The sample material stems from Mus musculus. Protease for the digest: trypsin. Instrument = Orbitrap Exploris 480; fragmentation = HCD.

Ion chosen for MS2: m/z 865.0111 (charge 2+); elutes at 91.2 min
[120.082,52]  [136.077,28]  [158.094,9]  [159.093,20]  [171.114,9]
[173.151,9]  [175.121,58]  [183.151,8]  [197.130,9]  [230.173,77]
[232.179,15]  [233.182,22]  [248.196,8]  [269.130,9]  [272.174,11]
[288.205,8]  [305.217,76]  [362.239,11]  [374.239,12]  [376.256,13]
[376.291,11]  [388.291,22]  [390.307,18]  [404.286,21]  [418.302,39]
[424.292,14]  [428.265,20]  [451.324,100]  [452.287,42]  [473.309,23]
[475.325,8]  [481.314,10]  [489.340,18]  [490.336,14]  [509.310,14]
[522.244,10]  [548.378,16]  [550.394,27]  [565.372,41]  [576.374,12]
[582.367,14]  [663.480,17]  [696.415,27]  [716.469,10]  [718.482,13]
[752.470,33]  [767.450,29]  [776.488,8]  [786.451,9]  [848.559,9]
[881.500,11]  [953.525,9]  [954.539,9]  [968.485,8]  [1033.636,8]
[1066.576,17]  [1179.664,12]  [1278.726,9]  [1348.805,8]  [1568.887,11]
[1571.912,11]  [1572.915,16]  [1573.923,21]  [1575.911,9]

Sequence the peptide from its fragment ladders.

Precursor record: m/z 865.0111 | charge 2+ | neutral mass 1728.008 Da.

The y series is read from the C-terminus and starts from water plus a proton (19.018):
y1 451.324: +432.306 = K(+304.21)
y2 582.367: +131.043 = M
y4 767.450: +185.083 = tentatively A + N, or G + Q, order unknown
y5 953.525: +186.075 = W
Last y -> MH+ (whole peptide): 775.49 = a stretch of undetermined residues

From the N-terminus, the b series, with one proton (1.007) as its origin:
b1 418.302: +417.295 = L/I with the terminal +304.21
b2 489.340: +71.038 = A
b3 576.374: +87.034 = S
b5 776.488: +200.114 = tentatively L/I + S, or T + V, order unknown

Reading, N- to C-terminus: [TMTpro]-LAS<200.114>W<185.083>MK[TMTpro] (unresolved stretches are given as masses). L is written for L/I.

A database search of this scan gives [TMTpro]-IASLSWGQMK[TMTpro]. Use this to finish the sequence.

200.114 Da is LS, whose residues add up to 200.116.
185.083 Da is GQ, whose residues add up to 185.080.
Total: 1727.989 Da calculated, 1728.008 Da from the precursor.

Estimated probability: 0.99
Peak annotations: 159.093 = W immonium, 305.217 = tag ion, 390.307 = a1, 418.302 = b1, 451.324 = y1, 489.340 = b2, 548.378 = a3, 576.374 = b3, 582.367 = y2, 767.450 = y4, 776.488 = b5, 953.525 = y5